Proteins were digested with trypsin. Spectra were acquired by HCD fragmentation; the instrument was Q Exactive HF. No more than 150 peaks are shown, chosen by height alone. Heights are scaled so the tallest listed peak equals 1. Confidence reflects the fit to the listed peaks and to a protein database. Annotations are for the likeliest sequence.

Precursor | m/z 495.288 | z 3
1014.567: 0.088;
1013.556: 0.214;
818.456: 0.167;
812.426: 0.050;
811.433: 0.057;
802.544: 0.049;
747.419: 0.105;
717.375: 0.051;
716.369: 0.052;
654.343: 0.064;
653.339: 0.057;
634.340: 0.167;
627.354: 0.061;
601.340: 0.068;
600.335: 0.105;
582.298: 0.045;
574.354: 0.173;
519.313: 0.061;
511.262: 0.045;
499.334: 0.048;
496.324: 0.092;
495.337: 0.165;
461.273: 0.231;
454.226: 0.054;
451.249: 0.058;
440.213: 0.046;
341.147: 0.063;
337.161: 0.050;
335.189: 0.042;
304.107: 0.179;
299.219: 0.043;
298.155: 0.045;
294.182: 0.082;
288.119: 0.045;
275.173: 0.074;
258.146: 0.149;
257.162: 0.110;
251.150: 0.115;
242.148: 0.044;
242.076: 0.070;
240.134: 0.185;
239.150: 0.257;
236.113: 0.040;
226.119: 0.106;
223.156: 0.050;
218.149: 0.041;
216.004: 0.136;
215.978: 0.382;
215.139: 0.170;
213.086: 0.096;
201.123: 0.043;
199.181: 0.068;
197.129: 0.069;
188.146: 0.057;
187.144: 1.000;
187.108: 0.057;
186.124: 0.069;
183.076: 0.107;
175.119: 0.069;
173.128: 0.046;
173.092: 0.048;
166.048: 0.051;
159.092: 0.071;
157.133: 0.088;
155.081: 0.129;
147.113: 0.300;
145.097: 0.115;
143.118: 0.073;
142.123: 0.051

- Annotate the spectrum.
  y1 +K: 147.113
y2 +Q: 275.173
y4 +SV: 461.273
y5 +I: 574.354
y9: 1013.556
b2 +TL: 215.139
b7: 811.433
y2-H2O: 257.162
y2-NH3: 258.146
b2-H2O: 197.129
a2: 187.144
internal-PEN: 341.147
internal-PENV: 440.213
a2+i: 188.146
y9+i: 1014.567

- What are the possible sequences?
  TLQKPENVISVQK - 99%

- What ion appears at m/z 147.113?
  At m/z 147.113 the ion is y1, which denotes the last residue (K), charge 1+.